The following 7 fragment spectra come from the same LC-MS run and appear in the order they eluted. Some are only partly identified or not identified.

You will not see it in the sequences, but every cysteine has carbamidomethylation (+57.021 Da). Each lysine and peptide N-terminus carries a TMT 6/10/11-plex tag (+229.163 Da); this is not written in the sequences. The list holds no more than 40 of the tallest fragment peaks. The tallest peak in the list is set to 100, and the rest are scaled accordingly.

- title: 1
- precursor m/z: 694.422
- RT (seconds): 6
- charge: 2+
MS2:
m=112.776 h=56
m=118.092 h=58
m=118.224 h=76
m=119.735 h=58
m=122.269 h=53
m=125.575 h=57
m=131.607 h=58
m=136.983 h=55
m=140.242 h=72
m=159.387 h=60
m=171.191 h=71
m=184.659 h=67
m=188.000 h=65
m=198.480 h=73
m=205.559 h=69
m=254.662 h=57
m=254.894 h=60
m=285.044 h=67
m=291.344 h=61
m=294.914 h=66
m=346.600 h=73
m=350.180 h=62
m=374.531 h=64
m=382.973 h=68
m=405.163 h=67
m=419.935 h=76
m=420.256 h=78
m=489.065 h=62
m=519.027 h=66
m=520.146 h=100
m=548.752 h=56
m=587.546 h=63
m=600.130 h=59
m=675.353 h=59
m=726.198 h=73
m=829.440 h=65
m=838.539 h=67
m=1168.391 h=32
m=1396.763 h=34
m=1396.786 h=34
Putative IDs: no confident match

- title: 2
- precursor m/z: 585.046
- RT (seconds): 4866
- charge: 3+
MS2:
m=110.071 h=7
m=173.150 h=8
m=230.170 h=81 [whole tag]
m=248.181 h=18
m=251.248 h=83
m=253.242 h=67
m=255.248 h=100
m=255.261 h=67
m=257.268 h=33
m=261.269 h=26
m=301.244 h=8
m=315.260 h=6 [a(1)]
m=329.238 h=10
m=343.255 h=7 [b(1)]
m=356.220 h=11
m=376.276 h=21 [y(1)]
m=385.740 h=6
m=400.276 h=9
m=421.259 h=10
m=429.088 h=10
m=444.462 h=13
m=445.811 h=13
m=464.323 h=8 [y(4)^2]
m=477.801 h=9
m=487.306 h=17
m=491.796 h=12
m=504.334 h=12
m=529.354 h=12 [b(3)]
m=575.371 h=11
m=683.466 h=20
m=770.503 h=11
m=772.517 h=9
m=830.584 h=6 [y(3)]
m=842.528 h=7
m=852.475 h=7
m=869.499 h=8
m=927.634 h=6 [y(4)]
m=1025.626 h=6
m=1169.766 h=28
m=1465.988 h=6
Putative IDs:
- LVSPEAPPKK	80%

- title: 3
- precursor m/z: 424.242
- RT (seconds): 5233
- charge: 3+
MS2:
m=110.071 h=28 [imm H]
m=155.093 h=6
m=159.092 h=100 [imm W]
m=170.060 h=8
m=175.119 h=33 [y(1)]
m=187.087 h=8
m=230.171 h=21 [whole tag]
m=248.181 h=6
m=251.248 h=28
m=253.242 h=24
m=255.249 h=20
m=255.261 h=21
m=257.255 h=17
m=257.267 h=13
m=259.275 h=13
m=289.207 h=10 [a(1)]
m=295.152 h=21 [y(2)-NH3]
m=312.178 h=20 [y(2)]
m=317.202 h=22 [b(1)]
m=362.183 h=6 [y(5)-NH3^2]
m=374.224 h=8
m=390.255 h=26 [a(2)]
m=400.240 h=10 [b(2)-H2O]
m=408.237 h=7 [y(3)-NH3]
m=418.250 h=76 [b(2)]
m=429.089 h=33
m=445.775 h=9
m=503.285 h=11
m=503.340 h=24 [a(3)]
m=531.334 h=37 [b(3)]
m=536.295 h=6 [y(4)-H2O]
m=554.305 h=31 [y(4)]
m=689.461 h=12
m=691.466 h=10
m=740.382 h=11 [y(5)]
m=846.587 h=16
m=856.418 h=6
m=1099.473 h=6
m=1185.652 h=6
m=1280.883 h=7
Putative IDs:
- STLWELHR	95%

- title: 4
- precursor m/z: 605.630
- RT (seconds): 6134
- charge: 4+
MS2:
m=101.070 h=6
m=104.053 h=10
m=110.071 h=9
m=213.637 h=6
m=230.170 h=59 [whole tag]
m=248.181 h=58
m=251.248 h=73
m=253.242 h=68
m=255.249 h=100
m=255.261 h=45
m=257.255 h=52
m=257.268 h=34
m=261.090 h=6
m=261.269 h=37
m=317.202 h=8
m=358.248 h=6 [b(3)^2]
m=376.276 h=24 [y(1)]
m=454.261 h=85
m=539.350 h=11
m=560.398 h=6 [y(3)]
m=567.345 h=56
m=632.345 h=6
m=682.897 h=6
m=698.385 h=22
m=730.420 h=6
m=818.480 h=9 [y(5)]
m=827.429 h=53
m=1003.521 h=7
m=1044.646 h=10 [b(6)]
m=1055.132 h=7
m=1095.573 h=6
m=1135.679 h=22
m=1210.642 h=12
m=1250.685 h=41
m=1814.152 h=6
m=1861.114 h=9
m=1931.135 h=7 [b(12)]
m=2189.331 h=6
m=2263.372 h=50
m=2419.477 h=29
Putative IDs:
- KAGLTDSKIEEALK	70%

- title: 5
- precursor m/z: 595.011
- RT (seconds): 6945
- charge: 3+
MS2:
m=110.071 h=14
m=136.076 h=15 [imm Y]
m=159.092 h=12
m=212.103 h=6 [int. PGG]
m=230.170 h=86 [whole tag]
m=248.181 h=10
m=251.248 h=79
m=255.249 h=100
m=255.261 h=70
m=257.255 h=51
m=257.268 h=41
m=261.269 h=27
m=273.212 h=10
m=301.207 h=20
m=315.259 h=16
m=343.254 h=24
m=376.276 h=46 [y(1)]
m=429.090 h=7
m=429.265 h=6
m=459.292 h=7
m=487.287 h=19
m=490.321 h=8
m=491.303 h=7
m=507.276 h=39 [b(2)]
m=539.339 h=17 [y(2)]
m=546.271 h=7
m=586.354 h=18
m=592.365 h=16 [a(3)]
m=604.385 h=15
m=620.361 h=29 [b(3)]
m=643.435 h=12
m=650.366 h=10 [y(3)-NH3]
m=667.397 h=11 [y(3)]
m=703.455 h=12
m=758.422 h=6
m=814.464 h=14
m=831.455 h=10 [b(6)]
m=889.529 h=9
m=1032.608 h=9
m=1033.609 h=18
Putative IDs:
- YNIPGGATLQYK	90%

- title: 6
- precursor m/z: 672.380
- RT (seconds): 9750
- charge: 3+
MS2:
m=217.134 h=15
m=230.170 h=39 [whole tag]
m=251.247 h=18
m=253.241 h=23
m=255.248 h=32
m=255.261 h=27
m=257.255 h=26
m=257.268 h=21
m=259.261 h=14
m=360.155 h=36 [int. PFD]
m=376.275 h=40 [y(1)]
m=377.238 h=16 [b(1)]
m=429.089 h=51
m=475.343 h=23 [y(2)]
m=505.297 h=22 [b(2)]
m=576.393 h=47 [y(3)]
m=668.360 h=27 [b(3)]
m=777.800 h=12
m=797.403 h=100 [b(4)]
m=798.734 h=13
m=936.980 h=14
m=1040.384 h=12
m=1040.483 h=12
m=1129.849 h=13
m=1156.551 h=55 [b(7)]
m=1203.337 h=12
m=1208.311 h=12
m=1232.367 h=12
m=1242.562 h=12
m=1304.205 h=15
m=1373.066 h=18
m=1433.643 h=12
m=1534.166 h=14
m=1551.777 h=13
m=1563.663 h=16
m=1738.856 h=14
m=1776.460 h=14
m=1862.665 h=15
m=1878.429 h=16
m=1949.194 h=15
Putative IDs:
- FQYEPFDVAITVK	98%

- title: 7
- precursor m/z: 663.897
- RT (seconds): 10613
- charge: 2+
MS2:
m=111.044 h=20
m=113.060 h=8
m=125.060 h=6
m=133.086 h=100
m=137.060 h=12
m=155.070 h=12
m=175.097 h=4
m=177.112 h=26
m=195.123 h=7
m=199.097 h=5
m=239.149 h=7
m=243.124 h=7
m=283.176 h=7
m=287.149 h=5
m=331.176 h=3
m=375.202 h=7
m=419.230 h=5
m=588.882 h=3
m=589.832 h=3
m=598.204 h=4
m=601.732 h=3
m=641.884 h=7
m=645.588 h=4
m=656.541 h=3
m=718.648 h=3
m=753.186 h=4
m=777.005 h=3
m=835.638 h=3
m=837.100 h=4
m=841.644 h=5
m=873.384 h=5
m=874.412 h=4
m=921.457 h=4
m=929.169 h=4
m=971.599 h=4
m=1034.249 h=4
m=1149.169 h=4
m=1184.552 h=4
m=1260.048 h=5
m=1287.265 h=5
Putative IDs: not identified

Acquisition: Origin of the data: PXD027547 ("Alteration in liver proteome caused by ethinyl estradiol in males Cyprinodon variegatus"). The sample derives from Cyprinodon variegatus. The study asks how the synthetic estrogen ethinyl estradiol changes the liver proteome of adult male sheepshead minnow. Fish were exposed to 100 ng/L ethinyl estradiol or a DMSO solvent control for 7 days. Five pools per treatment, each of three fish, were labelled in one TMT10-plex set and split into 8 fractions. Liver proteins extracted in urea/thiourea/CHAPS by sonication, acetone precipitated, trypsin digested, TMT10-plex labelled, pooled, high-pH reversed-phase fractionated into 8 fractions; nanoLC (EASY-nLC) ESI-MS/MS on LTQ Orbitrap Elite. Experimental condition: run type: fraction series; material: liver; sex: male; TMT mix: 5 ethinyl estradiol 100 ng/L pools and 5 solvent control (DMSO) pools; time: 7 days exposure. Digestion: trypsin. The experiment used LTQ Orbitrap Elite as its mass spectrometer.